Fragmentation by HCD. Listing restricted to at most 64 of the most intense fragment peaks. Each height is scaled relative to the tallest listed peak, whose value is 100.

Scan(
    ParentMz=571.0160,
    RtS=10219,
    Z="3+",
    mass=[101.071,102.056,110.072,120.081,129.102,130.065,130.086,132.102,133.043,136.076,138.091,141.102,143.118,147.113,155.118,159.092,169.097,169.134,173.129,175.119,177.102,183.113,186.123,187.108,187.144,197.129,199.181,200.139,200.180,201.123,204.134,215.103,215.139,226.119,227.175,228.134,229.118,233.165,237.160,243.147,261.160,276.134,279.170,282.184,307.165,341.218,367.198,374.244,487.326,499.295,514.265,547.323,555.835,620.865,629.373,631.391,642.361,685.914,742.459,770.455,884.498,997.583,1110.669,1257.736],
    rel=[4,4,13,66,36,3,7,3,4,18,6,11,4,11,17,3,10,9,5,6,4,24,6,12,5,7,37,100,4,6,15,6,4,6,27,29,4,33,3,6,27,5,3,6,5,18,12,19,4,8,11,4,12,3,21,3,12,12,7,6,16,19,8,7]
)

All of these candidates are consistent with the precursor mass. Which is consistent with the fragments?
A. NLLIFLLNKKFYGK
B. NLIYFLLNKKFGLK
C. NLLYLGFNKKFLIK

Answer: A, NLLIFLLNKKFYGK. Matches (b and y ions) = 17 for A, 5 for B and 6 for C.

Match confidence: 99%
Annotated peaks:
120.081 imm(F)
129.102 y(1)-H2O
130.086 y(1)-NH3
136.076 imm(Y)
147.113 y(1)
186.123 y(2)-H2O
187.108 y(2)-NH3
199.181 int(LL-CO)
200.139 a(2)
204.134 y(2)
227.175 int(LL)
228.134 b(2)
233.165 int(IF-CO)
243.147 int(NK)
261.160 int(IF)
341.218 b(3)
367.198 y(3)
374.244 int(LIF)
487.326 int(LLIF)
499.295 y(8)++
514.265 y(4)
547.323 y(9)-NH3++
555.835 y(9)++
629.373 y(10)++
642.361 y(5)
685.914 y(11)++
742.459 y(12)++
770.455 y(6)
884.498 y(7)
997.583 y(8)
1110.669 y(9)
1257.736 y(10)